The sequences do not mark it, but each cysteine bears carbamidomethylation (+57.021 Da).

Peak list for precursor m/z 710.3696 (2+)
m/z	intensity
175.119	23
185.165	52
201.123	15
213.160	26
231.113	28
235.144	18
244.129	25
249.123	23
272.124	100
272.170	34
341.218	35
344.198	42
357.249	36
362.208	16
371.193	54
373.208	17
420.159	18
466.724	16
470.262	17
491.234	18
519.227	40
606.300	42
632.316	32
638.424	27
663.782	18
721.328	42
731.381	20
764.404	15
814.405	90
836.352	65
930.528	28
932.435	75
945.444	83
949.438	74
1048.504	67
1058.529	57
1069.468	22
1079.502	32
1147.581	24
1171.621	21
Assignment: FTILMGEQVEPR
Reliability: 0.99
Mods: none
Chemical formula: C63H102N16O19S
Intensity explained: 28%
Source protein: Type 2 topoisomerase subunit B (gyrB, O67137)
Order not fixed by the main ion series: F1-T2, G6-E10
Identified fragments: {"814.405": "y7", "945.444": "y8", "1058.529": "y9", "344.198": "b3-H2O", "272.170": "y2", "231.113": "b2-H2O", "175.119": "y1", "249.123": "b2", "1171.621": "y10", "362.208": "b3"}

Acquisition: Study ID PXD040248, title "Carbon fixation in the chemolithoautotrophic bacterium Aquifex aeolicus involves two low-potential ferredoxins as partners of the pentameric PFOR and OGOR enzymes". Source species: Aquifex aeolicus. Conditions of this sample: strain: VF5; material: cells; medium: SME mineral medium with thiosulfate under H2/CO2; time: late exponential phase; extract: total protein extract (5% SDS), S-Trap digestion. Proteins were cut into peptides with trypsin. Fragmentation by HCD; spectra measured on Q Exactive.